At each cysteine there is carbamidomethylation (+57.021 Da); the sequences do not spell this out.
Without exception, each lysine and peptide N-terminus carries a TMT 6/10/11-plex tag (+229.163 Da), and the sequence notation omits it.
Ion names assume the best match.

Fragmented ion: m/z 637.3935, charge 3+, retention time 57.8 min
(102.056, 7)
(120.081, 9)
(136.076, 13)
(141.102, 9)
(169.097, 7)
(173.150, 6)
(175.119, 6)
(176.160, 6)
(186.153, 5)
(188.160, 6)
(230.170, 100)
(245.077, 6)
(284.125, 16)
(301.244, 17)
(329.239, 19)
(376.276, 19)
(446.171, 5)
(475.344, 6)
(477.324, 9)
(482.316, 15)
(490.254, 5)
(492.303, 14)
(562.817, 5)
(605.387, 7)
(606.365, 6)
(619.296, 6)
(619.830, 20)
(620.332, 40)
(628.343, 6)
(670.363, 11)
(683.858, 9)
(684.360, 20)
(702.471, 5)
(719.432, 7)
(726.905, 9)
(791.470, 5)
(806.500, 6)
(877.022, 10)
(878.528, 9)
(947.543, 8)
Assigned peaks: 376.276 -> y1 +K | 477.324 -> y2 +T | 606.365 -> y3 +E | 482.316 -> y4(2+) +K | 791.470 -> y9(2+) | 329.239 -> b1 +V | 492.303 -> b2 +Y | 605.387 -> b3 +I | 719.432 -> b4 +N | 947.543 -> b6 +LD | 301.244 -> a1 | 102.056 -> immonium E | 136.076 -> immonium Y | 230.170 -> whole tag
Match: VYINLDKETK [0.99]
Mods: only the fixed ones
Calculated mass: 1909.1493 Da
Share of listed intensity explained: 50%
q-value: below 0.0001
Protein: NADH dehydrogenase [ubiquinone] iron-sulfur protein 6, mitochondrial (Ndufs6, P52503)
Residues: 91-100
Measured neutral mass: 1909.159 Da
Stretches of unproven order: L5-D6

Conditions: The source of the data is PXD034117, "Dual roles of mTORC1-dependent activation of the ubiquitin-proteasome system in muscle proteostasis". Sample source (organism): Mus musculus. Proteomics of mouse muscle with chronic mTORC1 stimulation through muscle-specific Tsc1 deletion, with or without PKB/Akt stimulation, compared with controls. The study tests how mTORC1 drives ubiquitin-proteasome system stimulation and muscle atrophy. The sample: material: skeletal muscle. Digestion: trypsin. Spectrometer: Q Exactive HF.